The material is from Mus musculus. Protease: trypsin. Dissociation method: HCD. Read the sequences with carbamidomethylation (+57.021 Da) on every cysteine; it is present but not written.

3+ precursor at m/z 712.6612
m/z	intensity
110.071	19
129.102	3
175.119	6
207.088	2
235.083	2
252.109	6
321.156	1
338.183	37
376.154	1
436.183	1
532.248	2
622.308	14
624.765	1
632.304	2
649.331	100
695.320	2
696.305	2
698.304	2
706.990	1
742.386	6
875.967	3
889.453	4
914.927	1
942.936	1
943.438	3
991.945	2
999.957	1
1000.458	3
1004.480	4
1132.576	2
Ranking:
  HNGPENW[Dioxidation]HKDFPIANGDR [unlikely, 35%]
  something else [likely, 65%]
Precursor neutral mass: 2134.962 Da
Fragment assignments: 110.071 [immonium H], 175.119 [y1], 235.083 [b2-NH3], 252.109 [b2], 532.248 [y5], 706.990 [precursor-NH3^3+], 742.386 [y7], 889.453 [y8], 942.936 [y16^2+], 999.957 [y17^2+], 1004.480 [y9], 1132.576 [y10]